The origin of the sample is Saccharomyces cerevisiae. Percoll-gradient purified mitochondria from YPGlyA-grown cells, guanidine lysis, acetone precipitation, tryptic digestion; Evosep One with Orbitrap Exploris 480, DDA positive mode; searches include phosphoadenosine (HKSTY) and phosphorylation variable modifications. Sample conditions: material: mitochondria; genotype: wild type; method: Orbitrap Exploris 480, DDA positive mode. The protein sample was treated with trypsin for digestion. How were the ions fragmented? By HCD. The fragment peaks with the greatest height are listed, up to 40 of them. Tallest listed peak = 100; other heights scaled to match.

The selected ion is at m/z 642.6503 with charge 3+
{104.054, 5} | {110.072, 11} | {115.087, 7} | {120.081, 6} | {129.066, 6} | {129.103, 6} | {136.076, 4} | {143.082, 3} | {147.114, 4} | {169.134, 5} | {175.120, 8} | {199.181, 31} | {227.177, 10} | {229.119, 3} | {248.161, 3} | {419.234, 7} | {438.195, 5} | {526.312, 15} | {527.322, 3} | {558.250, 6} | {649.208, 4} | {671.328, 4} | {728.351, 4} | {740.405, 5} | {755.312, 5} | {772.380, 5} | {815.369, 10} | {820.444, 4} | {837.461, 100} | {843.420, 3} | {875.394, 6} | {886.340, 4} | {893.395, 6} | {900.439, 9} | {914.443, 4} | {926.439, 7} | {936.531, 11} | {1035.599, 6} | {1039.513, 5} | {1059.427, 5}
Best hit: SIHFLENNAGATLMHDR
Estimated probability: 90%
Molecular formula: C82H128N26O26S
Precursor error: +4.0 ppm
Share of listed intensity explained: 16%
Bonds covered: 6 of 16
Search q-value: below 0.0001
Protein: Ubiquinone biosynthesis monooxygenase COQ6, mitochondrial (COQ6, P53318)
Precursor neutral mass: 1924.929 Da
Stretches of unproven order: S1-A9, M14-D16
Fragment ions: [(110.072, "immonium H"), (900.439, "y8"), (175.120, "y1"), (558.250, "y4"), (120.081, "immonium F"), (772.380, "y6"), (104.054, "immonium M"), (671.328, "y5"), (843.420, "y7")]
Apparently also in the isolation window: LLDTDTSM(ox)VVPVDTHIR/3 at m/z 643.33, with b2 227.177, y4 526.312, y6 740.405, y7 837.461, b8 893.395, y8 936.531, y9 1035.599